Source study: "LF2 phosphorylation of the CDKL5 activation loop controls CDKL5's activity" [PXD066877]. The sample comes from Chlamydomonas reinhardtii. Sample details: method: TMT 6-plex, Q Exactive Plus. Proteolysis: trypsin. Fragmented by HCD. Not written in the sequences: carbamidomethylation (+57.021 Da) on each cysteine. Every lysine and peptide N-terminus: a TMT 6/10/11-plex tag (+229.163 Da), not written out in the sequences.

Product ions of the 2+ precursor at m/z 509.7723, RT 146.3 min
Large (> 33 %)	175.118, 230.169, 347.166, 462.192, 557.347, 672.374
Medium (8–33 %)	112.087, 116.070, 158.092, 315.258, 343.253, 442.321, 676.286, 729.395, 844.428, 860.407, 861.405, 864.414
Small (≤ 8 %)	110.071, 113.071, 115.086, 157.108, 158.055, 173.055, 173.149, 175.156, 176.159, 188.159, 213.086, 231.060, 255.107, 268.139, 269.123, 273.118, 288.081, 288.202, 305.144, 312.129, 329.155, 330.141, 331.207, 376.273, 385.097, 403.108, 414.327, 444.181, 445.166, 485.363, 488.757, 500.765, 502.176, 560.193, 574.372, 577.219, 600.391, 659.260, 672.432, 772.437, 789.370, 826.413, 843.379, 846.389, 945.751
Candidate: LVDDGDR
Confidence: 99%
Could also be: none close
Calculated mass: 1017.5294 Da
Cleavages seen: 6 of 6
Protein match: Dynein axonemal heavy chain 7 (CHLRE_05g244250v5, A0A2K3DSC5)
Organism: Chlamydomonas reinhardtii
Observed mass: 1017.530 Da
Stretches of unproven order: none
Assigned peaks:
| m/z | ion |
|---|---|
| 112.087 | immonium R-NH3 |
| 157.108 | y1-H2O |
| 158.092 | y1-NH3 |
| 173.055 | internal DG |
| 175.118 | y1 |
| 230.169 | whole tag |
| 231.060 | internal DD |
| 273.118 | y2-NH3 |
| 288.081 | internal DDG |
| 315.258 | a1 |
| 329.155 | y3-H2O |
| 330.141 | y3-NH3 |
| 343.253 | b1 |
| 347.166 | y3 |
| 403.108 | internal DDGD |
| 414.327 | a2 |
| 442.321 | b2 |
| 444.181 | y4-H2O |
| 445.166 | y4-NH3 |
| 462.192 | y4 |
| 500.765 | precursor-H2O^2 |
| 557.347 | b3 |
| 560.193 | y5-NH3 |
| 577.219 | y5 |
| 659.260 | y6-NH3 |
| 672.374 | b4 |
| 676.286 | y6 |
| 729.395 | b5 |
| 826.413 | b6-H2O |
| 844.428 | b6 |